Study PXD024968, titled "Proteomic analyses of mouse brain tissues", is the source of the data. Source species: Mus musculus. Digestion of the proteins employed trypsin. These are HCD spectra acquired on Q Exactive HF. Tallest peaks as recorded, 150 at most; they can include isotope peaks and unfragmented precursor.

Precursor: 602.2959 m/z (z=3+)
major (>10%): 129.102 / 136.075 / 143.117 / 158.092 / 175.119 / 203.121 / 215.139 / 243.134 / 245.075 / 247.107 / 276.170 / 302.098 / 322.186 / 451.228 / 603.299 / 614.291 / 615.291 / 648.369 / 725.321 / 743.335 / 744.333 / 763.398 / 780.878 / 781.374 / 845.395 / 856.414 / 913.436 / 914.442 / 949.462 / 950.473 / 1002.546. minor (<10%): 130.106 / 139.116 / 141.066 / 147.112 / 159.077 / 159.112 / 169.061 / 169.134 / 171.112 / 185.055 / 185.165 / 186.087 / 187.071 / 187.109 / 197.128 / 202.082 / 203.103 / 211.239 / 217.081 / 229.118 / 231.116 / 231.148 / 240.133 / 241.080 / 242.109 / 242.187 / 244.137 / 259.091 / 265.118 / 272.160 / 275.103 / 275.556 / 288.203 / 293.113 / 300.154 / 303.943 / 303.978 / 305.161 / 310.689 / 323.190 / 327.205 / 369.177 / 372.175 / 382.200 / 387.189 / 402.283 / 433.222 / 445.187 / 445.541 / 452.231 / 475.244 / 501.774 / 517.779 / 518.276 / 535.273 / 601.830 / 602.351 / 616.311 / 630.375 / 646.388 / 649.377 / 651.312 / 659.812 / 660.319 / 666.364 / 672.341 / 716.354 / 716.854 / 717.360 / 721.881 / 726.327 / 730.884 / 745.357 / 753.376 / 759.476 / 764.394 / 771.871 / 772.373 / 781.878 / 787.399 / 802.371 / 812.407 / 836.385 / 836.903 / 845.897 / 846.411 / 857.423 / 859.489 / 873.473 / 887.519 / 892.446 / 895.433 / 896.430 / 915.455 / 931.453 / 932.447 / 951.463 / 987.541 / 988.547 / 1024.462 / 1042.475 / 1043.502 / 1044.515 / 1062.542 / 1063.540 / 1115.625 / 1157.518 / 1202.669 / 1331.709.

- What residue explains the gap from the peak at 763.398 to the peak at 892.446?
  Measured gap 129.048 versus residue mass 129.043: a match to glutamate (E).

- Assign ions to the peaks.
  y5 743.335
y4 614.291
y2 322.186
y7 913.436
y5 13C 744.333
y4 13C 615.291
y3 451.228
b9 949.462
y1 175.119
int(LE-CO) 215.139
y5-H2O 725.321
y7 13C 914.442
imm Y 136.075
int(GL-CO) 143.117
b9 13C 950.473
int(LE) 243.134
y6 856.414
b7 763.398
b2 276.170
int(DE) 245.075
y1-NH3 158.092
b6 648.369
int(DEG) 302.098
y8 1042.475
int(GL) 171.112
y5-H2O 13C 726.327
int(EY-CO) 265.118
y2 13C 323.190
y2-NH3 305.161
b9-H2O 931.453
y6 13C 857.423
int(EY) 293.113
b10 1062.542
int(EY-H2O) 275.103
y9 1157.518
int(TGLD) 387.189
y3-H2O 433.222
int(EG) 187.071
int(DE-CO) 217.081
b10 13C 1063.540
y7-H2O 895.433
y3 13C 452.231
y5++ 372.175
y7-H2O 13C 896.430
b6 13C 649.377
int(LD) 229.118
int(TG-H2O) 141.066
y8-H2O 1024.462
b8 892.446
int(TT) 203.103
int(EGL) 300.154
int(LE) 13C 244.137
b7++ 382.200
int(TGL) 272.160
int(TG) 159.077
int(EG-H2O) 169.061

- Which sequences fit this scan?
  FKTTGLDEGLEYEFR
Match probability: 0.98
Alternatives: -

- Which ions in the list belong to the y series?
  y1, y2, y3, y4, y5, y6, y7, y8 and y9.

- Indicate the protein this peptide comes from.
  Titin (Ttn, A2ASS6), residues 26353 to 26367.

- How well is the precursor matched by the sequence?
  The calculated m/z equals 602.2966; accordingly, the error equals -1.1 ppm.

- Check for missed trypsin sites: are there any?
  Missed cleavage count: 1; located after K2.